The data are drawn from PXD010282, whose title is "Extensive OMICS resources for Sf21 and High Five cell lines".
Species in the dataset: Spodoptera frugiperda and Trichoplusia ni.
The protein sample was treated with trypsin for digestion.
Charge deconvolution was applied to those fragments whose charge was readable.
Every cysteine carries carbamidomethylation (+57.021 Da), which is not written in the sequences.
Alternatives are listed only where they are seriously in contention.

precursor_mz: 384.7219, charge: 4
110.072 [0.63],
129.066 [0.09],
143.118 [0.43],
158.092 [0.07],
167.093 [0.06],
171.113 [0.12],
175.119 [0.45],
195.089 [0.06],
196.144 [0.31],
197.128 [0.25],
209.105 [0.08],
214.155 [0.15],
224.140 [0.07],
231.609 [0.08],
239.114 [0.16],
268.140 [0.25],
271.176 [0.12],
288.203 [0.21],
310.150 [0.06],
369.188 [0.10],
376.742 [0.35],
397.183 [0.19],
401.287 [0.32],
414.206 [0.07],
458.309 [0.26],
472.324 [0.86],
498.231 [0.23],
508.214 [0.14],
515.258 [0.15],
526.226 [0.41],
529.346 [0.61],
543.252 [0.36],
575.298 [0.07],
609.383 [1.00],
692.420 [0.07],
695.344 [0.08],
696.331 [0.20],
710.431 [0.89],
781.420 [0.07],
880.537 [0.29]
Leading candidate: QREELGITHALIR
Certainty: 99%
Close rivals: none close
Formula: C66H114N22O20 | Monoisotopic mass: 1534.8580 Da | Error: +0.3 ppm | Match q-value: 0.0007 | Protein: cystathionine gamma-lyase (LOC118272150, A0A2H1VG61) | Taxon: Spodoptera frugiperda
Assigned peaks: 110.072 is immonium H | 143.118 is internal LG-CO | 158.092 is y1-NH3 | 171.113 is internal LG | 175.119 is y1 | 209.105 is internal HA | 239.114 is internal TH | 268.140 is b2-NH3 | 271.176 is y2-NH3 | 288.203 is y2 | 310.150 is internal THA | 397.183 is b3-NH3 | 401.287 is y3 | 414.206 is b3 | 472.324 is y4 | 515.258 is a4 | 526.226 is b4-NH3 | 543.252 is b4 | 609.383 is y5 | 692.420 is y6-H2O | 695.344 is b6-H2O | 696.331 is b6-NH3 | 710.431 is y6 | 880.537 is y8